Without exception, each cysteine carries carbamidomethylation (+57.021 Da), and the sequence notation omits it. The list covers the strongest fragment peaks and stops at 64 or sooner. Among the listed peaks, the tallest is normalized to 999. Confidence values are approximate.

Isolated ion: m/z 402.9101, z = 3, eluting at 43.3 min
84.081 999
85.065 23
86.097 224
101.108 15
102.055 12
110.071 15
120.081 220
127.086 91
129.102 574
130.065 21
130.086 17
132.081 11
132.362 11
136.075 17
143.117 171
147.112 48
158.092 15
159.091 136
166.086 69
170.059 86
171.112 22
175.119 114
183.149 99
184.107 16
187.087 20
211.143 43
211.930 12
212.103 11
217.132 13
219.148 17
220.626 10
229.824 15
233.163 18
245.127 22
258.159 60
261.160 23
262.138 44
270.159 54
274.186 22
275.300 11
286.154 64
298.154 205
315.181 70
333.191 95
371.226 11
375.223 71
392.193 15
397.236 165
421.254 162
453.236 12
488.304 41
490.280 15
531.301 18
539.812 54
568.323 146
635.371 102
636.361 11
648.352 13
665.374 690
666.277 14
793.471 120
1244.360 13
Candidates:
1. KVWKPFFVR, 99%
PTMs: none | Elemental formula: C62H91N15O10 | Calculated monoisotopic mass: 1205.7073 Da | Precursor mass error: +0.9 ppm | From protein: Cyclic phosphodiesterase-like protein (TGGT1_249780, S7V0M9) | Residues: 110-118 | Protein's organism: Toxoplasma gondii | Order not fixed by the main ion series: none
Fragment ions: imm K-NH3 (84.081) | a(1) (101.108) | imm F (120.081) | y(1)-NH3 (158.092) | imm W (159.091) | y(1) (175.119) | b(2)-NH3 (211.143) | y(2) (274.186) | y(5)++ (333.191) | int PFF (392.193) | y(6)++ (397.236) | y(3) (421.254) | y(7)++ (490.280) | y(8)-NH3++ (531.301) | y(8)++ (539.812) | y(4) (568.323) | y(5)-NH3 (648.352) | y(5) (665.374) | y(6) (793.471)

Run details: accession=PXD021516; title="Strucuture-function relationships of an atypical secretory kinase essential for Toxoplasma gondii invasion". Organism(s): Toxoplasma gondii GT1. Toxoplasma gondii tachyzoites with the rhoptry kinase RON13 knocked down were compared with parental parasites. RON4 was immunoprecipitated and analysed by mass spectrometry to study the RON complex. The study aims to show how RON13 affects phosphorylation and invasion. The peptides result from digestion with trypsin. Instrument | Q Exactive Plus.